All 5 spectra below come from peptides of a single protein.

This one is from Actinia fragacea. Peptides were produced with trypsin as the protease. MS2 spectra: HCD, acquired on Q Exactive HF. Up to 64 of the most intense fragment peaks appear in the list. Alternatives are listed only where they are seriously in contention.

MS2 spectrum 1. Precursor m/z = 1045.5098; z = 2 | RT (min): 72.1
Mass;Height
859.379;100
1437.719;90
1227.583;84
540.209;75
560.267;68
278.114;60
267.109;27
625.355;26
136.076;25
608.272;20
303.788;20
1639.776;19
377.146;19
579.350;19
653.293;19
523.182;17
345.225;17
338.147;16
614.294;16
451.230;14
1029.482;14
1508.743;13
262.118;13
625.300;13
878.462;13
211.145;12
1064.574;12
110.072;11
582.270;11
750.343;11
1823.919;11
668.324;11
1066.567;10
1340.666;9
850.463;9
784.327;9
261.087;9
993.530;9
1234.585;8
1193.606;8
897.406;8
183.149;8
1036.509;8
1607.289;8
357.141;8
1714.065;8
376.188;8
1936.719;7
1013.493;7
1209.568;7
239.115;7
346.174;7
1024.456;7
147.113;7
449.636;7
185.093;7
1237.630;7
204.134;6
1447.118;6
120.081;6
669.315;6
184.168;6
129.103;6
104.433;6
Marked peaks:
mz,ion
110.072,immonium H
136.076,immonium Y
239.115,a2
267.109,b2
338.147,b3
345.225,y3
451.230,b4
582.270,b5
669.315,b6
750.343,b14-H2O^2+
784.327,b7
897.406,b8
993.530,y9
1036.509,parent-H2O^2+
1064.574,y10
1193.606,y11
1508.743,y14
1639.776,y15
1823.919,y17
Possible sequences: {"HEAIMSDLEAYGTVIDGLR": 0.90}

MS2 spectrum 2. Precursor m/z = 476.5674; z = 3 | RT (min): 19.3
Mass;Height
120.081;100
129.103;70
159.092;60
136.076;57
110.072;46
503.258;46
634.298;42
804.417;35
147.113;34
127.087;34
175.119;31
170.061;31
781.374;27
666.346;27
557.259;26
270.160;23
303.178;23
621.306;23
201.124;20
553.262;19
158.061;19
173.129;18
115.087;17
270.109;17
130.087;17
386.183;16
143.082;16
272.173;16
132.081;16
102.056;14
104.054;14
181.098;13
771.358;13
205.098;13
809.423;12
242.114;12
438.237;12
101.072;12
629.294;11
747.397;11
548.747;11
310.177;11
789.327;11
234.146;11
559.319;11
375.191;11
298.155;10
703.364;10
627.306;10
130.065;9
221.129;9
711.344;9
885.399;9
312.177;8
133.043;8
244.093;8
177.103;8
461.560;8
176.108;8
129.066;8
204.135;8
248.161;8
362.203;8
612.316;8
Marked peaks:
mz,ion
101.072,immonium Q
102.056,immonium E
104.054,immonium M
110.072,immonium H
159.092,immonium W
175.119,y1
298.155,b2-NH3
303.178,y2
386.183,y6^2+
503.258,y4
548.747,y9-NH3^2+
557.259,y9^2+
621.306,y10^2+
634.298,y5
771.358,y6
885.399,y7
Possible sequences: {"WKDLNHMAEQR": 0.99}

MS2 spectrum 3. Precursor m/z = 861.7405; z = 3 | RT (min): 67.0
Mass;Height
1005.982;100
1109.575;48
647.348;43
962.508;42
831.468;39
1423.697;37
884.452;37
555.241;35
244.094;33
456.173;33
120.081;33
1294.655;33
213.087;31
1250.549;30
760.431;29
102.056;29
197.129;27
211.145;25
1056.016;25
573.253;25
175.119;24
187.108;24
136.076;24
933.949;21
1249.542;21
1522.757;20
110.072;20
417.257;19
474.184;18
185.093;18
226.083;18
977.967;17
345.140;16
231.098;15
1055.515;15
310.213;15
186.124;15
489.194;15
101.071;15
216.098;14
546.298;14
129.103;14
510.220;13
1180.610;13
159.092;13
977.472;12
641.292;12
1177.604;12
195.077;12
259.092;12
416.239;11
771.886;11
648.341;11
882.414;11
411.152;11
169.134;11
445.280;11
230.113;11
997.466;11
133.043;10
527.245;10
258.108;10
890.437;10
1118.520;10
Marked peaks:
mz,ion
101.071,immonium Q
102.056,a1
120.081,immonium F
175.119,y1
186.124,int(GK)
213.087,b2-H2O
216.098,int(SQ)
226.083,int(EN-H2O)
230.113,int(QE-CO)
231.098,b2
244.094,int(EN)
258.108,int(QE)
345.140,int(TEN)
416.239,y8^2+
417.257,y4
456.173,b4-H2O
474.184,b4
546.298,y5
555.241,b5-H2O
573.253,b5
647.348,y6
760.431,y7
831.468,y8
890.437,y16^2+
933.949,y17^2+
962.508,y9
977.472,y18^2+
977.967,y18^2+ iso1
997.466,y19-NH3^2+
1005.982,y19^2+
1055.515,y20^2+
1056.016,y20^2+ iso1
1109.575,y10
1180.610,y11
1294.655,y12
1423.697,y13
1522.757,y14
Possible sequences: {"ETENVGSSQEVENAFMALTEGGKR": 0.99}

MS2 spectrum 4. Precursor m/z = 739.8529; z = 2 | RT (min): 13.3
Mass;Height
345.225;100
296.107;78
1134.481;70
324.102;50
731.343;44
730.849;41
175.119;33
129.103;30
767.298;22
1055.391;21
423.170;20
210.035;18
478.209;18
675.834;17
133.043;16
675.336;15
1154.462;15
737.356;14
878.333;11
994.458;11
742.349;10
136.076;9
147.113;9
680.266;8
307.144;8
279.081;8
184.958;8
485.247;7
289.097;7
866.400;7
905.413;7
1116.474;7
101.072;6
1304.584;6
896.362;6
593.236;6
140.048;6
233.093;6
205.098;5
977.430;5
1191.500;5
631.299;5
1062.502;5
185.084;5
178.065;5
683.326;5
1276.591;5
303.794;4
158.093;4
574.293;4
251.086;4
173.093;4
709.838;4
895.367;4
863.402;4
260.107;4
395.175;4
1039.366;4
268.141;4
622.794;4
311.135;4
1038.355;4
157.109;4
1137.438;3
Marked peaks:
mz,ion
101.072,immonium Q
136.076,immonium Y
157.109,y1-H2O
158.093,y1-NH3
173.093,a2
175.119,y1
311.135,b3-H2O
345.225,y3
485.247,b4
574.293,y5
631.299,y10-NH3^2+
675.336,y11^2+
675.834,y11^2+ iso1
730.849,parent-H2O^2+
731.343,parent-NH3^2+
737.356,y6
742.349,b6
866.400,y7
905.413,b7
977.430,y8-NH3
994.458,y8
1116.474,b9-H2O
1134.481,b9
1191.500,b10
1276.591,a11
1304.584,b11
Possible sequences: {"EAQRQEYNDGLR": 0.99}
Probably co-isolated: C(+57.02)YVC(+57.02)QSSDGNC(+57.02)K [z=2] - y1 147.113, y2 307.144, b2 324.102, b3 423.170, y4 478.209, y5 593.236, y6 680.266, y7 767.298, y9 1055.391, y10 1154.462

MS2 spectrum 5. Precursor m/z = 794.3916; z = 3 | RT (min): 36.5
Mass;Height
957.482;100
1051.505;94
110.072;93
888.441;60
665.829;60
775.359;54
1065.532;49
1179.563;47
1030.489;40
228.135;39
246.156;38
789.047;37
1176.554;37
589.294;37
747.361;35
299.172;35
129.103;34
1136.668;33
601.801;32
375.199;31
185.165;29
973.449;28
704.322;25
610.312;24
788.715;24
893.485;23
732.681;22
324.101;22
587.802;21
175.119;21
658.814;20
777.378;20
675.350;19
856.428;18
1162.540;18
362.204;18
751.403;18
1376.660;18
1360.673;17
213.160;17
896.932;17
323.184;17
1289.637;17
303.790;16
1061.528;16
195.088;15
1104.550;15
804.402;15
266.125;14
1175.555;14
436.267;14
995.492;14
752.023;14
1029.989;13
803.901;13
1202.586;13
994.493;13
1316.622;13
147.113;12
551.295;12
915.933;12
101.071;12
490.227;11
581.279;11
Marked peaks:
mz,ion
101.071,immonium Q
110.072,immonium H
175.119,y1
195.088,int(GH)
246.156,y2
266.125,int(HQ)
323.184,b3
375.199,y3
436.267,b4
490.227,y4
551.295,b5
581.279,y10-H2O^2+
589.294,y5
601.801,b11^2+
658.814,y11^2+
665.829,b12^2+
704.322,y6
732.681,y19^3+
747.361,b13^2+
775.359,y7
788.715,parent-NH3^3+
789.047,parent-NH3^3+ iso1
803.901,b14^2+
804.402,b14^2+ iso1
888.441,y8
896.932,b16^2+
915.933,y16^2+
973.449,y17^2+
994.493,b9
995.492,b9 iso1
1029.989,y18^2+
1051.505,y9
1065.532,b10
1162.540,y10-NH3
1179.563,y10
1202.586,b11
1316.622,y11
Possible sequences: {"KGHLDDSLQAHQYLADVDEAR": 0.99}

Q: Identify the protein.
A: Spectrin alpha chain, non-erythrocytic 1-like (LOC116308157, A0A6P8J9G7, Actinia tenebrosa).